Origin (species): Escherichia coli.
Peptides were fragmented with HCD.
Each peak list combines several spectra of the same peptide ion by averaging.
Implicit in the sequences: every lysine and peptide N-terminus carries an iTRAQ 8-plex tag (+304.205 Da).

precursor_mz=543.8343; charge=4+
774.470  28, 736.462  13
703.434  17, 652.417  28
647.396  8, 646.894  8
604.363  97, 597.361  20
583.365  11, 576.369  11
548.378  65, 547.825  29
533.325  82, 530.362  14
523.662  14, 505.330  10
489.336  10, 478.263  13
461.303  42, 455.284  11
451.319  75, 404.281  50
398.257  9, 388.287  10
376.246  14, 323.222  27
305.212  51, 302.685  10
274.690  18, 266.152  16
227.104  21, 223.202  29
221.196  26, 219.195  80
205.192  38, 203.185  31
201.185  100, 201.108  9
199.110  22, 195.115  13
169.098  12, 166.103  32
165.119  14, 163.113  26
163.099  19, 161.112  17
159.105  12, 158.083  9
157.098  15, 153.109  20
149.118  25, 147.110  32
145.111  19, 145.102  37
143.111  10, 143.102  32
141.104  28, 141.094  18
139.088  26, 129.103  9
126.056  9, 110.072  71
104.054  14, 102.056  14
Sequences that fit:
1. VEAPPAPKPEPK [near certain]
Modifications: only the fixed ones | Formula: C79[13C]21H166N23[15N]3O26 | Matched intensity: 34% | Bond coverage: 8 of 11 | Taxon: Escherichia coli | Order taken from the database: P5-A6, P7-K8, P9-E10
Peak assignments:
y1 451.319
y2 548.378
y2++ 274.690
y4 774.470
y6++ 652.417
y8++ 736.462
y9+++ 523.662
b1 404.281
b2 533.325
b3 604.363
y2-H2O 530.362
a2 505.330
a3 576.369
int. APP 266.152
imm(E) 102.056
intact tag 305.212